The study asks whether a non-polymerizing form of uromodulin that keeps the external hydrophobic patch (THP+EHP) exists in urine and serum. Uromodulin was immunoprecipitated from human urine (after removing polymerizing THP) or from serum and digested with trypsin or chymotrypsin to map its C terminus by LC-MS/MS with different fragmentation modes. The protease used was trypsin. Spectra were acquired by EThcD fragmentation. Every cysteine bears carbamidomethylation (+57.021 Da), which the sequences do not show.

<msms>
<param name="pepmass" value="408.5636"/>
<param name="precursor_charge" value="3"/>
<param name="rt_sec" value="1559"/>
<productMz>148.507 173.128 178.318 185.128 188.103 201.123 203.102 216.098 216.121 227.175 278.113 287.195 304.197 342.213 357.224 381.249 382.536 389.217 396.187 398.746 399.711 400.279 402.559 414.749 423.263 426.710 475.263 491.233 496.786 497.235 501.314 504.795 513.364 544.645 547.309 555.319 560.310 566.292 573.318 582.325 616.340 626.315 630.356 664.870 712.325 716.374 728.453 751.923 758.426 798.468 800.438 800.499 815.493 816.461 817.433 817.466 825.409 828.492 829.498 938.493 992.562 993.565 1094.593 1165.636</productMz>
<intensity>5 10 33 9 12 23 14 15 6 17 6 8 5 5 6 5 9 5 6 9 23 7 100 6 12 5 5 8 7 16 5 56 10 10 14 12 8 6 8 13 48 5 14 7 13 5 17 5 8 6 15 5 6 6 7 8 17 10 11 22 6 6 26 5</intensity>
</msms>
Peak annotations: 423.26 (y7 2+), 504.80 (y8 2+), 555.32 (y9 2+), 287.20 (z2), 400.28 (z3), 513.36 (z4), 728.45 (z6), 829.50 (z7), 992.56 (z8), 496.79 (z8 2+), 547.31 (z9 2+), 216.10 (b2), 396.19 (c3), 497.24 (c4), 712.33 (c6), 825.41 (c7), 938.49 (c8), 1094.59 (c9), 828.49 (y7-NH3), 414.75 (y7-NH3 2+), 993.57 (z8+H), 188.10 (a2), 402.56 (precursor-H2O 3+), 227.18 (int(LL))
What it could be:
* NTYTNTLLRK | almost certain, 99%
Mods: none
Chemical formula: C53H90N16O17
Monoisotopic mass: 1222.6670 Da
Backbone bonds with an ion: 8 of 9
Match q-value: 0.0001
Stretches of unproven order: N5-T6